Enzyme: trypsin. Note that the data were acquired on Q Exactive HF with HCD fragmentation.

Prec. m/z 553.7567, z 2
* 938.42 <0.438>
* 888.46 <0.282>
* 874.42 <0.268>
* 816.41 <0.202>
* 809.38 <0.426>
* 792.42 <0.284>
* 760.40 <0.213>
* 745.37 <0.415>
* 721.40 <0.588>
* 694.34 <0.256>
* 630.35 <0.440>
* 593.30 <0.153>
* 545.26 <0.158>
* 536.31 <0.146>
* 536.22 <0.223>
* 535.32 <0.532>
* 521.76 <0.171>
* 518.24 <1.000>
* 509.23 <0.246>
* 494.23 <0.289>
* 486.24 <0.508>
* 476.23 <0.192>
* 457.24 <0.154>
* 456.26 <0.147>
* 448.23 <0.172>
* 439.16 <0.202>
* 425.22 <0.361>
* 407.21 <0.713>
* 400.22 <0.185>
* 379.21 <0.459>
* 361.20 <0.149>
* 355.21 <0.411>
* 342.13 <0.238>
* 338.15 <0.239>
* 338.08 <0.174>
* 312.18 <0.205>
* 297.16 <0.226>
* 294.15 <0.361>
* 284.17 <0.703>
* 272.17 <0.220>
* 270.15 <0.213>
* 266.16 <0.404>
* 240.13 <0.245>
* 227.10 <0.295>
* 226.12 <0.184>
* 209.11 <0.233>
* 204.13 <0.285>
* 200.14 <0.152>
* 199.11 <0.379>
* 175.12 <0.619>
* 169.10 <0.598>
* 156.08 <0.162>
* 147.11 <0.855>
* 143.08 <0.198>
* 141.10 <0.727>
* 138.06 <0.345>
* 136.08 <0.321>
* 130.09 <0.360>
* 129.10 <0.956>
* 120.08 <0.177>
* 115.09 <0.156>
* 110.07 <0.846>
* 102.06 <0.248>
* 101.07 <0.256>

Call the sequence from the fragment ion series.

Neutral mass 1105.499 Da (precursor m/z 553.7567, 2+).

y series, read from the C-terminus, starting from water plus a proton (19.018):
y1 147.11: +128.09 = K
y2 294.15: +147.04 = M(+15.99)
y4 494.23: +200.08 = a gap that fits A + E, or C + P (order open)
y5 593.30: +99.07 = V
y6 694.34: +101.04 = T
y7 809.38: +115.04 = D
y8 938.42: +129.04 = E
MH+ minus the last y ion: 168.09 = a gap that fits A + P (order open)

Combined: <168.09>EDTV<200.08>M[+15.9949]K. These steps give only the mass of each gap.

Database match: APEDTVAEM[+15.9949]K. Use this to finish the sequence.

168.09: AP, 168.090 by calculation
200.08: AE, 200.080 by calculation
Peptide mass: 1105.496 Da (calculated).

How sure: 0.99
Explained peaks: immonium E 102.06, y1-H2O 129.10, y1-NH3 130.09, a2 141.10, y1 147.11, b2 169.10, a3 270.15, y2 294.15, y5++ 297.16, internal-PED 342.13, y4-H2O 476.23, y9-CH4SO++ 486.24, y4 494.23, y9-H2O++ 509.23, y9++ 518.24, y5 593.30, y6-CH4SO 630.35, y6 694.34, y7-CH4SO 745.37, y7 809.38, y8-CH4SO 874.42, y8 938.42